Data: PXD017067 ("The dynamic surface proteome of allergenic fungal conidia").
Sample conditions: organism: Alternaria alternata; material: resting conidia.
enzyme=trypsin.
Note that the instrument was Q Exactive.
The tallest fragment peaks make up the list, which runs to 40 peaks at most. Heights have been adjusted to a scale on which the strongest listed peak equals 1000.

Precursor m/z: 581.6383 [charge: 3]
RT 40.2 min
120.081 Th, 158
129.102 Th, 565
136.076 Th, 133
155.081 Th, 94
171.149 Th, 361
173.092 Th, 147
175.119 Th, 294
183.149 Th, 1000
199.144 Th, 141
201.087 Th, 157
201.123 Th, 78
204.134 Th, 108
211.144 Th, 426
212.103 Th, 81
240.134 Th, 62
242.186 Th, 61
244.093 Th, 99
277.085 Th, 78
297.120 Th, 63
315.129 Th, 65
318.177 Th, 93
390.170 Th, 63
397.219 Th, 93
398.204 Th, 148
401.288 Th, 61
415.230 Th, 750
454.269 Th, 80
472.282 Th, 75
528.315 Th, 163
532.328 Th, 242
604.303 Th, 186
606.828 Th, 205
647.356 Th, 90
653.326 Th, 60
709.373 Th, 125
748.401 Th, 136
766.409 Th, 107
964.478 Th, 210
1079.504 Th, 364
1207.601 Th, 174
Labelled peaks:
  204.134 y(2)
  318.177 y(3)
  415.230 y(4)
  528.315 y(5)
  199.144 b(2)
  129.102 y(1)-H2O
  397.219 y(4)-H2O
  398.204 y(4)-NH3
  171.149 a(2)
  297.120 int EAN-H2O
  315.129 int EAN
  390.170 int M[Oxidation]EI
Best hit: VVEANELAM[Oxidation]EIIPNGK
Confidence: probable
Also possible: -
Modifications: oxidation on M9
Mass error: +0.6 ppm
Matched intensity: 34%
Cleavages seen: 5 of 15
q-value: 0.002
Neutral mass: 1741.893 Da
Order taken from the database: E3-I11, G15-K16